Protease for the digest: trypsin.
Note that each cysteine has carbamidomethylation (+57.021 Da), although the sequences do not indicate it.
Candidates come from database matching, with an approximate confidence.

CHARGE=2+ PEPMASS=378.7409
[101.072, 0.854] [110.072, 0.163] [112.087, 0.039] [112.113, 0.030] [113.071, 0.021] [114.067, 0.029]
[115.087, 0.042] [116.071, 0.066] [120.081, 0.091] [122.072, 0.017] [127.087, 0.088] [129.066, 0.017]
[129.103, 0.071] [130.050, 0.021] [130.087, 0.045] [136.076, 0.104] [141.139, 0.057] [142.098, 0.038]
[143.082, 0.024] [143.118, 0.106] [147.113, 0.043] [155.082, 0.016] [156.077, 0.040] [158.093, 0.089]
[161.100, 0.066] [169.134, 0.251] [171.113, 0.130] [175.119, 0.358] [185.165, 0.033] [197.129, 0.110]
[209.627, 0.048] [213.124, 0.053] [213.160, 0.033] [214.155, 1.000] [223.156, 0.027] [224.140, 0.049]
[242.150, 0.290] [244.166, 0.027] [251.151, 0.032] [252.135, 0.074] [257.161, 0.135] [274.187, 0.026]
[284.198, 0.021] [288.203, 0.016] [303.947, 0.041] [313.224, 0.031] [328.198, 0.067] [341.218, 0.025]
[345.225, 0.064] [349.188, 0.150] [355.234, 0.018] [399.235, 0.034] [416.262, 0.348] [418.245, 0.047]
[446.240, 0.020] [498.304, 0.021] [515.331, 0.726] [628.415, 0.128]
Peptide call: QLVALGR, 60%; or AAVVAAVR, 35%
Assignments, assuming the first: 101.072 -> a1, 112.087 -> imm R-NH3, 143.118 -> VA-CO internal, 158.093 -> y1-NH3, 171.113 -> VA internal, 175.119 -> y1, 185.165 -> LV-CO internal, 213.160 -> LV internal, 214.155 -> a2, 224.140 -> b2-H2O, 242.150 -> b2, 284.198 -> LVA internal, 313.224 -> a3, 328.198 -> y3-NH3, 341.218 -> b3, 345.225 -> y3, 399.235 -> y4-NH3, 416.262 -> y4, 498.304 -> y5-NH3, 515.331 -> y5, 628.415 -> y6